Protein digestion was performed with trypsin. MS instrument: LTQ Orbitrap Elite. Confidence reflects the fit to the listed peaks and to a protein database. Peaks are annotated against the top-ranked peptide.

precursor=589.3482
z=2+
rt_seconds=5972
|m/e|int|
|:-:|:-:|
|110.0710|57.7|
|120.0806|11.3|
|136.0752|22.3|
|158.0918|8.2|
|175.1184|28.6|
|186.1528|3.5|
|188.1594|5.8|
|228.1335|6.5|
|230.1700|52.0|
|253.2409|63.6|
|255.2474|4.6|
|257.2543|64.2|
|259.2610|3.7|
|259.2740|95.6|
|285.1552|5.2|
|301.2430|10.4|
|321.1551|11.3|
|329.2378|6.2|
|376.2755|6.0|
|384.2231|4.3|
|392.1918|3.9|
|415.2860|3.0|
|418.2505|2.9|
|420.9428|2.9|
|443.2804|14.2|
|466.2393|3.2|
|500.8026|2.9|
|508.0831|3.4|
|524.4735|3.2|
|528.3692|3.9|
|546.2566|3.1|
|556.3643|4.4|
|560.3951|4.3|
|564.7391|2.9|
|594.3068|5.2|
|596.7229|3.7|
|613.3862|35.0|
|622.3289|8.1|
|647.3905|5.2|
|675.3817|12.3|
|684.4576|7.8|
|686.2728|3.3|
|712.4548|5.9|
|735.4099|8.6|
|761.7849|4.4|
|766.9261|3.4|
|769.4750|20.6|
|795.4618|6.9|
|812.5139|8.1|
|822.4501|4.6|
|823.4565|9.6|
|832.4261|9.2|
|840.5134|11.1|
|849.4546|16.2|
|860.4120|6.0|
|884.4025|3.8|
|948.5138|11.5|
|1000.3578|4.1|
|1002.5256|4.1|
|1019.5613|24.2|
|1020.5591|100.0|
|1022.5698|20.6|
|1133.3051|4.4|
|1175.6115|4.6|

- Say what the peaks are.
  y1 +R (175.1184) | y4 +GAY (466.2393) | y6 +GV (622.3289) | y7 +L (735.4099) | y8 +N (849.4546) | b1 +[+229.1629]-V (329.2378) | b2 +N (443.2804) | b3 +L (556.3643) | b4 +G (613.3862) | b5 +V (712.4548) | b6 +G (769.4750) | b7 +A (840.5134) | y1-NH3 (158.0918) | y2-NH3 (321.1551) | y3-NH3 (392.1918) | y8-NH3 (832.4261) | a1 (301.2430) | a2 (415.2860) | a3 (528.3692) | a5 (684.4576) | a7 (812.5139) | int. VGA (228.1335) | int. NLG (285.1552) | int. NLGV (384.2231) | Y immonium (136.0752) | tag ion (230.1700)

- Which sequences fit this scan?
  [+229.1629]-VNLGVGAYR (99%)